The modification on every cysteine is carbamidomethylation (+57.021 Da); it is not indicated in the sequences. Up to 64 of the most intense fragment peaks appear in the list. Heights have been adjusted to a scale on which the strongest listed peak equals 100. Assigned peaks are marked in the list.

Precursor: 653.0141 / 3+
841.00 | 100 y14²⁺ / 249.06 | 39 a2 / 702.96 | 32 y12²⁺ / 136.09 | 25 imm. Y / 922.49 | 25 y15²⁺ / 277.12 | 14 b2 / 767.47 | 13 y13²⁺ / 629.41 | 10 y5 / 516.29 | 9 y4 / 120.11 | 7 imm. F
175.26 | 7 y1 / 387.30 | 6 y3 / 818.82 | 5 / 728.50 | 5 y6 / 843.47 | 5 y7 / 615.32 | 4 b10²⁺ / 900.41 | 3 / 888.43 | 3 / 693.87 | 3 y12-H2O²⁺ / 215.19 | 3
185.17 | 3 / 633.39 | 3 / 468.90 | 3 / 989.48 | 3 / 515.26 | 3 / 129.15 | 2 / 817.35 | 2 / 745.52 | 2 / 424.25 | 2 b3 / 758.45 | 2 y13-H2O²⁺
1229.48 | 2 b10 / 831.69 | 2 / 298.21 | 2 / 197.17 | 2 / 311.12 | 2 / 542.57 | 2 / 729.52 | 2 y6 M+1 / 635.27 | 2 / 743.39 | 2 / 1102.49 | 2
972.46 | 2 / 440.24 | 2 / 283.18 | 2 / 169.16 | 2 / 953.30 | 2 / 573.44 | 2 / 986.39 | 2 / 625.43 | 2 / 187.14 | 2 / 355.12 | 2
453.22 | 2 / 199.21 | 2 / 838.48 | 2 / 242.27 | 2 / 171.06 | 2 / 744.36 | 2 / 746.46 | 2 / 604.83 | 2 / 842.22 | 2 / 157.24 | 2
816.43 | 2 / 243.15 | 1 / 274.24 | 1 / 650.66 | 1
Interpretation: LYFEPVTLEDVLEIVR and a sodium ion in place of a proton (+21.982 Da), position not fixed by the fragments (confidence 0.90)
Precursor neutral mass: 1956.020 Da

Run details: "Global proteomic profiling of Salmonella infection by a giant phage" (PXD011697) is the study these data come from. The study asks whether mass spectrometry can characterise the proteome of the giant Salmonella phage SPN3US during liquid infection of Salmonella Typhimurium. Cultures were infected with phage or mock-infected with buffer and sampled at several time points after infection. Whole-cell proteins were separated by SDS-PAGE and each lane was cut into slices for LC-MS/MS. Recorded for this sample: organism: Salmonella enterica serovar Typhimurium; material: cells; medium: M9CA medium with glucose. Proteolysis was carried out with trypsin. The mass spectrometer used for acquisition was Orbitrap Fusion Lumos. Fragment tolerance: 0.5 m/z.